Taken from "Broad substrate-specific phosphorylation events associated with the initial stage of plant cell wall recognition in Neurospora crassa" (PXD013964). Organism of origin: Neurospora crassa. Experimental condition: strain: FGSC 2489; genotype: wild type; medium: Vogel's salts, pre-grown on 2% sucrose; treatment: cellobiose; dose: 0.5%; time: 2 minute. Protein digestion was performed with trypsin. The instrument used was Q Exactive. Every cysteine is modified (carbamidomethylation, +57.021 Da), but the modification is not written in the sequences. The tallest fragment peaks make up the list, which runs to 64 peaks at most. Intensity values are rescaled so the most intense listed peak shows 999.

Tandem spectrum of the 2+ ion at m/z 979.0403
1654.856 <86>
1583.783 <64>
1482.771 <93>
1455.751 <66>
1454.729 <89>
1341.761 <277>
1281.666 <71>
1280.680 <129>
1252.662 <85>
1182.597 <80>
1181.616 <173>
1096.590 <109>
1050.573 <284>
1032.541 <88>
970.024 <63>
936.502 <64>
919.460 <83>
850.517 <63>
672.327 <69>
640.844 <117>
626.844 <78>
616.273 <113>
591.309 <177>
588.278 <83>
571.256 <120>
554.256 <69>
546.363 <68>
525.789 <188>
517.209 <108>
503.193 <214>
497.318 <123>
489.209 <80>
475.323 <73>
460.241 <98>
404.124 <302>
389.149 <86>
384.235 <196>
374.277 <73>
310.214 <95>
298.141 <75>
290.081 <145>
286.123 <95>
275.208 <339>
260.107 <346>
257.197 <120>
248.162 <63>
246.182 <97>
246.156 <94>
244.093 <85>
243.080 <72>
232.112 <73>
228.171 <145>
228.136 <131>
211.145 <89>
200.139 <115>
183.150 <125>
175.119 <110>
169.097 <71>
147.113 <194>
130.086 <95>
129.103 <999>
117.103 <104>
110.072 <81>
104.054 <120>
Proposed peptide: LNRLPAGGVGDMVMATVKK (confident)
Modified residues: none; Mass error: +0.6 ppm; Bonds covered: 11 of 18; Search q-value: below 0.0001; Source protein: 60S ribosomal protein L23 (NCU02905, Q7SHJ9); Residues: 48-66; Precursor neutral mass: 1956.066 Da
Fragment annotation: y1-H2O = 129.103, y2 = 275.208, b11 = 1050.573, b3 = 384.235, y1 = 147.113, b11²⁺ = 525.789, b12²⁺ = 591.309, b12 = 1181.616, b2 = 228.136, b13 = 1280.680, b4 = 497.318, imm. M = 104.054, y2-H2O = 257.197, b13²⁺ = 640.844, a2 = 200.139, y1-NH3 = 130.086, b15 = 1482.771, y4 = 475.323, y3 = 374.277, y5 = 546.363, p-H2O²⁺ = 970.024